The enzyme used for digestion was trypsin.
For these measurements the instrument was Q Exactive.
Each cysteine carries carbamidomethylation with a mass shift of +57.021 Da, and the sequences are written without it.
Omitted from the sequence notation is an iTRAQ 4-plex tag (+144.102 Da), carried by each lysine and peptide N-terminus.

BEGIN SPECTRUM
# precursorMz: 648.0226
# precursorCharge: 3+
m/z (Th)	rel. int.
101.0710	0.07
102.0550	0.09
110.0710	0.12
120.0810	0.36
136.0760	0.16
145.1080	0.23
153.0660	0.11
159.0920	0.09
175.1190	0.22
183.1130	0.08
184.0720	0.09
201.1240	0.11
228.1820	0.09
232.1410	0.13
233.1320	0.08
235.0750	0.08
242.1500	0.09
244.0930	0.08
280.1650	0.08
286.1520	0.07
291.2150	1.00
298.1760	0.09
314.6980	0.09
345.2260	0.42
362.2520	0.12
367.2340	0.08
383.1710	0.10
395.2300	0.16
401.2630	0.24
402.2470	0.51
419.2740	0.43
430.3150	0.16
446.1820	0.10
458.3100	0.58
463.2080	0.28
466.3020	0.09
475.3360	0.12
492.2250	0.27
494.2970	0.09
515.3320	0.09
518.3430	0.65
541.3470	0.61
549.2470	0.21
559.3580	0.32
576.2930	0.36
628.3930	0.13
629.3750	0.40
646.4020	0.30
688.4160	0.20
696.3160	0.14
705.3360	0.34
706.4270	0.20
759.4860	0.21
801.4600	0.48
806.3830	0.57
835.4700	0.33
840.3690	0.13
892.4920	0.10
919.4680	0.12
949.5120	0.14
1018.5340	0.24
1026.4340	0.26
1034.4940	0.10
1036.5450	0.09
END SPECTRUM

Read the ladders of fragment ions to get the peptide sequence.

The precursor m/z of 648.0226 at charge 3+ translates to a neutral mass of 1941.046 Da.

Reading from the C-terminal end, the y series starts at water plus a proton (19.018):
y1 291.2150: +272.1972 = K(+144.10)
y2 419.2740: +128.0590 = Q
y3 518.3430: +99.0690 = V
y4 646.4020: +128.0590 = Q
y5 759.4860: +113.0840 = L/I
End of the y ladder to MH+: 1182.57 = a gap of unknown composition

We read the b series from the N-terminus, starting from a proton (1.007):
b1 232.1410: +231.1337 = S with the terminal +144.10
b2 345.2260: +113.0850 = L/I
b3 458.3100: +113.0840 = L/I
b4 559.3580: +101.0480 = T
b5 706.4270: +147.0690 = F
b6 835.4700: +129.0430 = E
b7 892.4920: +57.0220 = G
b8 949.5120: +57.0200 = G
b9 1036.5450: +87.0330 = S

b 1036.5450 plus y 759.4860 differs from the neutral mass plus two protons by 147.03 = M(+15.99)

Sequence matched: SLITFEGGSM[Oxidation]IQVQK (theoretical mass 1941.048 Da). The masses do not tell L from I, so that choice is not read from the ladders.

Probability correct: 0.99
Peaks accounted for: 101.07 -> Q immonium | 102.06 -> E immonium | 120.08 -> F immonium | 145.11 -> whole tag | 232.14 -> b1 | 235.08 -> int. SM[Oxidation] | 242.15 -> int. IQ | 244.09 -> int. EGG | 291.22 -> y1 | 345.23 -> b2 | 401.26 -> y2-H2O | 402.25 -> y2-NH3 | 419.27 -> y2 | 430.32 -> a3 | 458.31 -> b3 | 518.34 -> y3 | 541.35 -> b4-H2O | 559.36 -> b4 | 628.39 -> y4-H2O | 629.38 -> y4-NH3 | 646.40 -> y4 | 688.42 -> b5-H2O | 706.43 -> b5 | 759.49 -> y5 | 835.47 -> b6 | 892.49 -> b7 | 949.51 -> b8 | 1018.53 -> b9-H2O | 1036.55 -> b9